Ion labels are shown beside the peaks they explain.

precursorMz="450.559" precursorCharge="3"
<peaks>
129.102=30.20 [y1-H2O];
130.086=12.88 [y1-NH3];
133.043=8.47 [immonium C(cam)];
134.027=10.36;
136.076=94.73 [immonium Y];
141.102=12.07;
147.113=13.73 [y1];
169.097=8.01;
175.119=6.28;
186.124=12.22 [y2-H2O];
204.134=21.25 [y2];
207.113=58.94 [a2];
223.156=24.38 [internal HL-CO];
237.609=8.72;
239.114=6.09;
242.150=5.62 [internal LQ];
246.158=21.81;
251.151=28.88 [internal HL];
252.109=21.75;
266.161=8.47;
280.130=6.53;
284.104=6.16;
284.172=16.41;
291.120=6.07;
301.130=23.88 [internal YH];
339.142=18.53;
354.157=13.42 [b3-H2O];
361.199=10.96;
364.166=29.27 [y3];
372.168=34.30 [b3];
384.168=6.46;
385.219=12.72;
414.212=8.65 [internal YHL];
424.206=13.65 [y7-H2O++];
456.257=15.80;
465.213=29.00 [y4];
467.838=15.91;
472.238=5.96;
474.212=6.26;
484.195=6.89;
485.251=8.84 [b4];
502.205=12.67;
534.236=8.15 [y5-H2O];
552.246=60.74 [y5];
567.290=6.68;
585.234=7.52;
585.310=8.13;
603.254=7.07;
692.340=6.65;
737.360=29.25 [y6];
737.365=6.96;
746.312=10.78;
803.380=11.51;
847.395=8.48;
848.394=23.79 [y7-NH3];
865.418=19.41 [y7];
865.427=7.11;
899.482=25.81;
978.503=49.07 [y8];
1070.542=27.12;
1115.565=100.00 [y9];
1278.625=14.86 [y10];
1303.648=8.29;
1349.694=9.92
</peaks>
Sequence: AYHLQK(+57.02)STC(+57.02)GK (prob. 0.90)
Elemental formula: C57H92N18O18S
Matched intensity: 66%
Residues the ladder does not order: none

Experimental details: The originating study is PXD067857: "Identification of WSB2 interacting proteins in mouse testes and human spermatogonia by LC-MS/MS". Species listed for the study: Homo sapiens and Mus musculus. Conditions of this sample: material: testis lysate; treatment: control IgG pull-down. Digest: trypsin. Acquisition was done on Orbitrap Fusion Lumos. These are deconvoluted peaks, so an ion of higher charge, the precursor included, can appear at its 1+ m/z.